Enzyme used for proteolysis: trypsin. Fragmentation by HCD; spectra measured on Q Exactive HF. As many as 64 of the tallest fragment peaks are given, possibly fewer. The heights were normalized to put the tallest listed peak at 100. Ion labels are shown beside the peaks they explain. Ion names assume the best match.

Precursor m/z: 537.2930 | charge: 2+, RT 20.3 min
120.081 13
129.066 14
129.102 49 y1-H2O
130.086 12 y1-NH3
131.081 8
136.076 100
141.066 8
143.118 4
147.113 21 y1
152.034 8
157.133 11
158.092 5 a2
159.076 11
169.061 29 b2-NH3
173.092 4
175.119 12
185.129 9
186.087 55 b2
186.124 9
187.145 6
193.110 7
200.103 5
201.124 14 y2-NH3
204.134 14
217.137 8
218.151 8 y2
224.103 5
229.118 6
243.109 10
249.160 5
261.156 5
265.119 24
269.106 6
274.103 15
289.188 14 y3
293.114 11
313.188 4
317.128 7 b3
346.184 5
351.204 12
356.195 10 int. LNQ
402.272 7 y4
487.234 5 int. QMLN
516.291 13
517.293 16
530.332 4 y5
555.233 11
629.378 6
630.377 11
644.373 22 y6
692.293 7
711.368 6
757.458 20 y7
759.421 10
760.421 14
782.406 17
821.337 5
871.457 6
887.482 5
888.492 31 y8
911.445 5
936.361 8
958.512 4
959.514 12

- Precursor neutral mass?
  1072.571 Da, where the mass equals 2 times (m/z − 1.00728).

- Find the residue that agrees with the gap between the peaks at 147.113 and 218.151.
  Delta = 71.038; match: alanine (A) (residue mass 71.037).

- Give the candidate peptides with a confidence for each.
  GQMLNQIAAK
ID confidence: 99%
Likely also present: IAQEIGLGNR, charge 2, m/z 535.80; its peaks: 175.119: y1 | 185.129: b2 | 313.188: b3 | 346.184: y3 | 516.291: y5 | 629.378: y6